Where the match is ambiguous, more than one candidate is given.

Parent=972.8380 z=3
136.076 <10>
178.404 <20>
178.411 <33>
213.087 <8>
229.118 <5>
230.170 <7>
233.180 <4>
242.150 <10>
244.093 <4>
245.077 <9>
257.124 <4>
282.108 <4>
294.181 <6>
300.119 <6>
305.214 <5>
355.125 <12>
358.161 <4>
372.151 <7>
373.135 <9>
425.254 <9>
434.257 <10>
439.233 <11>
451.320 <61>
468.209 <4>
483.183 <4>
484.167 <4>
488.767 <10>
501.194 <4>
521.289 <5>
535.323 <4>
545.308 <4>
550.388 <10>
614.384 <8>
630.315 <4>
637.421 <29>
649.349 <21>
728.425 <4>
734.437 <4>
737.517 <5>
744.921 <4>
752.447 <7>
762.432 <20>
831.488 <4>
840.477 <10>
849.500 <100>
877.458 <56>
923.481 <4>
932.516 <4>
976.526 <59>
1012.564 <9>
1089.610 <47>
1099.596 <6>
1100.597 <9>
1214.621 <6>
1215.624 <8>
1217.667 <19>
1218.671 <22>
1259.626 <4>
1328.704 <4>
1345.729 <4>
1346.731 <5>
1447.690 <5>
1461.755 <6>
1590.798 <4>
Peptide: [TMTpro]-ESQIDVLQQDELDSYPDSVK[TMTpro]
Probability correct: 0.99
Lower-ranked matches: -
Modified residues: a TMTpro tag on the N-terminus and a TMTpro tag on K20
Chemical formula: C114[13C]14H204N26[15N]4O46
Theoretical neutral mass: 2915.4897 Da
Error: +0.8 ppm
Protein: Nectin-3 (NECTIN3, Q9NQS3)
Species: Homo sapiens
Ions assigned:
136.076 <10> (immonium Y)
178.404 <20> (?)
178.411 <33> (?)
213.087 <8> (int. PD)
229.118 <5> (int. ID)
230.170 <7> (?)
233.180 <4> (?)
242.150 <10> (int. QI)
244.093 <4> (int. QD)
245.077 <9> (int. DE)
257.124 <4> (int. QQ)
282.108 <4> (int. PDS-H2O)
294.181 <6> (?)
300.119 <6> (int. PDS)
305.214 <5> (cleaved tag)
355.125 <12> (int. QDE-H2O)
358.161 <4> (int. DEL)
372.151 <7> (int. QQD)
373.135 <9> (int. QDE)
425.254 <9> (y5++)
434.257 <10> (b1)
439.233 <11> (?)
451.320 <61> (y1)
468.209 <4> (?)
483.183 <4> (?)
484.167 <4> (?)
488.767 <10> (?)
501.194 <4> (int. QQDE)
521.289 <5> (b2)
535.323 <4> (?)
545.308 <4> (?)
550.388 <10> (y2)
614.384 <8> (?)
630.315 <4> (?)
637.421 <29> (y3)
649.349 <21> (b3)
728.425 <4> (?)
734.437 <4> (y4-H2O)
737.517 <5> (?)
744.921 <4> (?)
752.447 <7> (y4)
762.432 <20> (b4)
831.488 <4> (y5-H2O)
840.477 <10> (?)
849.500 <100> (y5)
877.458 <56> (b5)
923.481 <4> (?)
932.516 <4> (?)
976.526 <59> (b6)
1012.564 <9> (y6)
1089.610 <47> (b7)
1099.596 <6> (y7)
1100.597 <9> (?)
1214.621 <6> (y8)
1215.624 <8> (y8 isotope)
1217.667 <19> (b8)
1218.671 <22> (b8 isotope)
1259.626 <4> (?)
1328.704 <4> (b9-NH3)
1345.729 <4> (b9)
1346.731 <5> (b9 isotope)
1447.690 <5> (?)
1461.755 <6> (?)
1590.798 <4> (?)

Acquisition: Sample species: Homo sapiens. The sample: strain: HCT116; material: cell lysate; extract: soluble fraction after 48-58 °C heat gradient; multiplexed treatments: water control, O-acetyl-ADP-ribose, ADP-ribose, nicotinamide, NAD, AMP (1 mM each). Peptides were produced with trypsin as the protease. Setup: Orbitrap Fusion Lumos, HCD.